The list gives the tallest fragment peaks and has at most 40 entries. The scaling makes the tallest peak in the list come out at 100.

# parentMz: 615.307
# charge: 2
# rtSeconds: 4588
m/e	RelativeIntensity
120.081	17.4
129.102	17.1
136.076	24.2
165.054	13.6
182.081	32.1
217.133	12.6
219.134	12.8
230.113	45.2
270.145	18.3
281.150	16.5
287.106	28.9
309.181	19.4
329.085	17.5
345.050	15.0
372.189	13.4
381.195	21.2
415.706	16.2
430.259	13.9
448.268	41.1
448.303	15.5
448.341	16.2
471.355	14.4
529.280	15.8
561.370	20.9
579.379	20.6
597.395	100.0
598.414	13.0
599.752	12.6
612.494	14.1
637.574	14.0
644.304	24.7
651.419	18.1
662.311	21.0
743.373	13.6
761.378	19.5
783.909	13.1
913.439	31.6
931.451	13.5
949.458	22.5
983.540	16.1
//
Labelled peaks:
- y1, 182.08
- y2, 281.15
- b2, 230.11
- b6, 662.31
- b7, 761.38
- b9, 949.46
- b6-H2O, 644.30
- b7-H2O, 743.37
- b9-H2O, 931.45
- immonium F, 120.08
- immonium Y, 136.08
Best candidate: TQFPSTVSTVY - secure
Formula: C56H84N12O19; Intensity explained: 30%; Organism: Homo sapiens; Observed mass: 1228.599 Da; Order taken from the database: T1-Q2, F3-T6, S8-T9

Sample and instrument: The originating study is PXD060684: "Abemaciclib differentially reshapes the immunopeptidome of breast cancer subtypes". This one is from Homo sapiens. Experimental condition: strain: CAMA-1; material: cell line; health: breast adenocarcinoma (HR+); treatment: abemaciclib. No protease was added before measurement. Spectrometer: LTQ FT.